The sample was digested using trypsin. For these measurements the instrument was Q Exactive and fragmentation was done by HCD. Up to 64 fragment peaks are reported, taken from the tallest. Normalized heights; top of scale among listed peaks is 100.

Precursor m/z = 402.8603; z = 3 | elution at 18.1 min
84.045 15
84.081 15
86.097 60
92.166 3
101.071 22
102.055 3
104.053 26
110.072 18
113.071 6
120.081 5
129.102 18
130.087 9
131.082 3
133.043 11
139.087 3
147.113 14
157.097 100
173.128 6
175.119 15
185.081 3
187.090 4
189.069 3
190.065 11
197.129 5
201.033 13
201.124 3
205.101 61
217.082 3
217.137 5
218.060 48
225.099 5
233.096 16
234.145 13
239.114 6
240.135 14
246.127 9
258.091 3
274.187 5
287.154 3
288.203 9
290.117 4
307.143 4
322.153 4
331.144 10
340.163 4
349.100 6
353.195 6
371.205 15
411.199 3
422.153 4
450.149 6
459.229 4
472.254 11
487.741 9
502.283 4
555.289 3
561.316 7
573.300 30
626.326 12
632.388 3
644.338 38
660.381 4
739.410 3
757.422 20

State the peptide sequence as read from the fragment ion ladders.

The precursor is at m/z 402.8603, its charge is 3+, and its neutral mass is 1205.559 Da.

y series, read from the C-terminus, beginning at water plus a proton (19.018):
y1 147.113: +128.095 = K
y2 234.145: +87.032 = S
y3 371.205: +137.060 = H
y4 472.254: +101.049 = T
y5 573.300: +101.046 = T
y6 644.338: +71.038 = A
y7 757.422: +113.084 = L/I
Last y -> MH+ (whole peptide): 449.14 = an unread stretch

b series | from N-terminus | start H+ (1.007):
b2 233.096: +232.089 = a gap that could be M + T
b3 290.117: +57.021 = G
b4 450.149: +160.032 = C(+57.02)

Result: [232.089]GC(cam)LATTHSK, incomplete where a mass is shown. L stands for leucine or isoleucine, which have the same mass.

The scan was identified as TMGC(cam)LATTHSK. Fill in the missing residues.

The gap of 232.089 is TM, calculated 232.088.
Calculated mass 1205.553 Da; observed 1205.559 Da.

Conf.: firm
Explained peaks:
| m/z | ion |
|---|---|
| 205.101 | a2 |
| 86.097 | imm L/I |
| 218.060 | int GC(cam) |
| 644.338 | y6 |
| 573.300 | y5 |
| 104.053 | imm M |
| 757.422 | y7 |
| 110.072 | imm H |
| 129.102 | y1-H2O |
| 233.096 | b2 |
| 371.205 | y3 |
| 84.081 | imm K-NH3 |
| 147.113 | y1 |
| 234.145 | y2 |
| 626.326 | y6-H2O |
| 472.254 | y4 |
| 133.043 | imm C(cam) |
| 190.065 | int GC(cam)-CO |
| 331.144 | int GC(cam)L |
| 487.741 | y9(2+) |
| 130.087 | y1-NH3 |
| 450.149 | b4 |
| 349.100 | int MGC(cam) |
| 353.195 | y3-H2O |
| 239.114 | int TH |
| 225.099 | int HS |
| 340.163 | int TTH |
| 459.229 | y8(2+) |
| 422.153 | a4 |
| 290.117 | b3 |
| 322.153 | int TTH-H2O |
| 739.410 | y7-H2O |
| 189.069 | int MG |
| 411.199 | int ATTH |
| 287.154 | y5(2+) |
| 555.289 | y5-H2O |